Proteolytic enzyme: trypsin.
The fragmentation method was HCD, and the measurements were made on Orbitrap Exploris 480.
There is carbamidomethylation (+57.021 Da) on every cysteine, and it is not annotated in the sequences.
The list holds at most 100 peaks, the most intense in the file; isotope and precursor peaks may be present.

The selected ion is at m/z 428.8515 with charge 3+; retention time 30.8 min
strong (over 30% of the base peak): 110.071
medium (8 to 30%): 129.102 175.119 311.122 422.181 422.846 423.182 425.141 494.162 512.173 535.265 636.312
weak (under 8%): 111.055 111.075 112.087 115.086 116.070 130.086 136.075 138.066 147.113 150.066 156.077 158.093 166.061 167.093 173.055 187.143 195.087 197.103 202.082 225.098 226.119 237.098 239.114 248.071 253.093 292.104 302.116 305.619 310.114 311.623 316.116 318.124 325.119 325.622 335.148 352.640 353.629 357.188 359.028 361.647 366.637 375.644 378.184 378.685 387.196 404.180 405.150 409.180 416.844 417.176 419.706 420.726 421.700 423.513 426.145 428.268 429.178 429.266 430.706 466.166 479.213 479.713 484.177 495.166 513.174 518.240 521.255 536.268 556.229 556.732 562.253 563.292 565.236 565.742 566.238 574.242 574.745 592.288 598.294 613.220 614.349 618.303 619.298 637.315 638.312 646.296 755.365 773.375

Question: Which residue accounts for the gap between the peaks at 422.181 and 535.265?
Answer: It works out to 113.084, which fits leucine or isoleucine (L/I) (residue mass 113.084).

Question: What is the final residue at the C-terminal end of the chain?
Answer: Residue: arginine (R).

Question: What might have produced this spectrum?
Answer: HGDDSHTISCR
Est. probability: 0.99

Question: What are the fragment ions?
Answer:
175.119  y1
335.148  y2
422.181  y3
535.265  y4
636.312  y5
773.375  y6
430.706  y7(2+)
574.242  y10(2+)
195.087  b2
310.114  b3
425.141  b4
512.173  b5
325.119  b6(2+)
375.644  b7(2+)
158.093  y1-NH3
318.124  y2-NH3
405.150  y3-NH3
518.240  y4-NH3
618.303  y5-H2O
755.365  y6-H2O
378.184  y6-H2O(2+)
421.700  y7-H2O(2+)
479.213  y8-H2O(2+)
565.236  y10-H2O(2+)
292.104  b3-H2O
494.162  b5-H2O
316.116  b6-H2O(2+)
366.637  b7-H2O(2+)
167.093  a2
484.177  a5
422.846  precursor-H2O(3+)
173.055  internal GD
197.103  internal SH-CO
225.098  internal SH
239.114  internal HT
248.071  internal SC
110.071  H immonium
112.087  R-NH3 immonium
111.075  H immonium+i
325.622  b6(2+)+i
378.685  y6-H2O(2+)+i
423.182  precursor-H2O(3+)+i
423.513  precursor-H2O(3+)+2i
426.145  b4+i
479.713  y8-H2O(2+)+i
495.166  b5-H2O+i
513.174  b5+i
536.268  y4+i
565.742  y10-H2O(2+)+i
566.238  y10-H2O(2+)+2i
574.745  y10(2+)+i
637.315  y5+i

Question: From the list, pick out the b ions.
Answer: b2, b3, b4, b5, b6 and b7.

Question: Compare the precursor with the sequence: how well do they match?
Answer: Calculation gives m/z 428.8510, hence an error of +1.1 ppm.